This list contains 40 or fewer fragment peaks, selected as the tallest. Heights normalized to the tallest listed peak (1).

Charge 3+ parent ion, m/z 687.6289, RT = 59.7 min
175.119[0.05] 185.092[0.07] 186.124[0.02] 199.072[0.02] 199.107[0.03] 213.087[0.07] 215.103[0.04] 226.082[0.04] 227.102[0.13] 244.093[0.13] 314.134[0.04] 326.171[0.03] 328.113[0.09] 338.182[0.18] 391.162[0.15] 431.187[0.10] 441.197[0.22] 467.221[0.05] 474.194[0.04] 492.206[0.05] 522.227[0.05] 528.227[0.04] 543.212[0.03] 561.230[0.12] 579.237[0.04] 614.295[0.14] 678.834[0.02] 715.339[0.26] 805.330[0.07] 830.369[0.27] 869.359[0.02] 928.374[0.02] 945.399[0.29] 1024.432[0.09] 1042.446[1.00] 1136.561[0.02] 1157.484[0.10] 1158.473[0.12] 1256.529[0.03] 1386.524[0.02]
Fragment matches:
mz,ion
175.119,y1
338.182,y2
467.221,y3
614.295,y4
715.339,y5
830.369,y6
945.399,y7
1042.446,y8
1157.484,y9
1256.529,y10
244.093,b2
391.162,b3
492.206,b4
579.237,b5
805.330,b7
928.374,y7-NH3
1024.432,y8-H2O
226.082,b2-H2O
474.194,b4-H2O
561.230,b5-H2O
185.092,int SP
199.107,int PE-CO
213.087,int DP
215.103,int VD
227.102,int PE
314.134,int SPE
326.171,int PEV
328.113,int DPD
441.197,int PEVD
Best candidate: NEFTSPEVDPDDTFEYR (prob. 99%)
Mods: none | Error: +0.1 ppm | Bond coverage: 14 of 16 | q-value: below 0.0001 | Species: Sordaria macrospora | Measured neutral mass: 2059.865 Da | Order not shown by the fragments: N1-E2, P6-E7

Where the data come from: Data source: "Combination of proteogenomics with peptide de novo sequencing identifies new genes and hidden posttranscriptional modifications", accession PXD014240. The sample derives from Sordaria macrospora. Experimental condition: strain: R19027 (wild type); genotype: wild type; genome: PRJNA391581; material: mycelium; time: 7 days; medium: BMM liquid medium; method: trypsin digestion, pH 8. Protein digestion was performed with trypsin.